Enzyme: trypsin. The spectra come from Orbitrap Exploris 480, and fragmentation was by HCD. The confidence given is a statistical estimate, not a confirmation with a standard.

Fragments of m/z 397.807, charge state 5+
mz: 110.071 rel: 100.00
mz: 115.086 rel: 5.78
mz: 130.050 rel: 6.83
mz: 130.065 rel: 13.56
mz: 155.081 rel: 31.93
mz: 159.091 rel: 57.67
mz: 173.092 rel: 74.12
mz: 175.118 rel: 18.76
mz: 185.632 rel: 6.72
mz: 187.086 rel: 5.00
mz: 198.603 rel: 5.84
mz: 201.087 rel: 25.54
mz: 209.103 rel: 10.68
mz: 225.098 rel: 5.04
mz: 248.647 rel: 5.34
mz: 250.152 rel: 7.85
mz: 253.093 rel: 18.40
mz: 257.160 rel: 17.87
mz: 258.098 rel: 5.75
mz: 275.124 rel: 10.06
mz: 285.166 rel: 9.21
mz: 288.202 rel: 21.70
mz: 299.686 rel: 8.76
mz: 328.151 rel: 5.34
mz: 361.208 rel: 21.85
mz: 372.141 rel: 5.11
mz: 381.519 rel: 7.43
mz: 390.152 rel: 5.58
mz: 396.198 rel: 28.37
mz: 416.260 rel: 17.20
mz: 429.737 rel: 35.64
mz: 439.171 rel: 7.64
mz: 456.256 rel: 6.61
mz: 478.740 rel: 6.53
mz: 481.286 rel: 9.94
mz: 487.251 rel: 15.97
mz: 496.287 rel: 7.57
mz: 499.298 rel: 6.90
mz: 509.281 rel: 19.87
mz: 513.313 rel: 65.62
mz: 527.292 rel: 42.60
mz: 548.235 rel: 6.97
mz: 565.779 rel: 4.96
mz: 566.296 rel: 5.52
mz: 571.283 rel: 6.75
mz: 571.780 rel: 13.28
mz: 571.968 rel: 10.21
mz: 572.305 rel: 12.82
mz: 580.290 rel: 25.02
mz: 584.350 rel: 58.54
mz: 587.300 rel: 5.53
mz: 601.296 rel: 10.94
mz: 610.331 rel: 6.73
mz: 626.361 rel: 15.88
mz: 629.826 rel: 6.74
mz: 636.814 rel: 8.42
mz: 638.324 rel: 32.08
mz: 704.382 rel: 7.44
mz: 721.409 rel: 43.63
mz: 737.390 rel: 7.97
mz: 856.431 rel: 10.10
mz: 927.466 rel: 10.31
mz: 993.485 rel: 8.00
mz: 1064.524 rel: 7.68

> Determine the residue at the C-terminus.
R = arginine.

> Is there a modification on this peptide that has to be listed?
Nope.

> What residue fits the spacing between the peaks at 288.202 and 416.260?
The observed gap, 128.058, agrees with the residue mass of glutamine (Q), 128.059.

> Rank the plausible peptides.
AEAGRIEVWDHHAPQLR
Chance of being right: 99%

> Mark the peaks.
110.07 [imm(H)], 159.09 [imm(W)], 173.09 [a2], 175.12 [y1], 201.09 [b2], 209.10 [HA internal], 225.10 [DH-CO internal], 248.65 [y4-NH3^2+], 253.09 [DH internal], 257.16 [y4^2+], 275.12 [HH internal], 285.17 [AGR internal], 288.20 [y2], 361.21 [y6^2+], 390.15 [DHH internal], 416.26 [y3], 429.74 [y7^2+], 439.17 [WDH internal], 456.26 [GRIE internal], 478.74 [y8-NH3^2+], 487.25 [y8^2+], 496.29 [y4-NH3], 513.31 [y4], 571.28 [y9-H2O^2+], 571.78 [y9-NH3^2+], 571.97 [y14^3+], 572.31 [y14^3+ iso1], 580.29 [y9^2+], 584.35 [y5], 629.83 [y10^2+], 704.38 [y6-NH3], 721.41 [y6]

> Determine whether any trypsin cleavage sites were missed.
It contains 1, located after R5.